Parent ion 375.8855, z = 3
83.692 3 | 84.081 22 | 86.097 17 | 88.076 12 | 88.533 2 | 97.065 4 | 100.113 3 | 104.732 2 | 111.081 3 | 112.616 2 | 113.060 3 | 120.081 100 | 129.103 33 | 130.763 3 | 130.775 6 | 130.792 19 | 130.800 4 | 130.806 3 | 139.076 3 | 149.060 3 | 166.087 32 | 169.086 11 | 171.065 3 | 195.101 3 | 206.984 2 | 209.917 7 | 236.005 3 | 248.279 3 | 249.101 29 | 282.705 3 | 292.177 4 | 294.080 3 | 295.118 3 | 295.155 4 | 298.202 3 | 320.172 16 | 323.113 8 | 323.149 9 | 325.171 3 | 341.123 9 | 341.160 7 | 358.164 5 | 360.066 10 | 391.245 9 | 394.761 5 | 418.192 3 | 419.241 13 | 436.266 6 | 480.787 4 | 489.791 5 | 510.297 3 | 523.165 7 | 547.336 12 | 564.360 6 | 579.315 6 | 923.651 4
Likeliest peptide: RYVKKLGDF
Confidence: 0.99
Molecular formula: C53H84N14O13
Precursor mass error: +0.4 ppm
Intensity explained: 47%
Cleavages seen: 5 of 8
Measured neutral mass: 1124.635 Da
What each peak is:
* 166.087 = y1
* 579.315 = y5
* 320.172 = b2
* 419.241 = b3
* 547.336 = b4
* 394.761 = b6²⁺
* 480.787 = b8²⁺
* 292.177 = a2
* 391.245 = a3
* 84.081 = imm K-NH3
* 86.097 = imm L/I
* 120.081 = imm F

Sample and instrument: The analysed material came from Homo sapiens. Experimental condition: material: leukemic blasts; clinical group: acute myeloid leukemia; extract: MHC class I peptides. Digestion enzyme: none used. The peptides were measured on Q Exactive HF.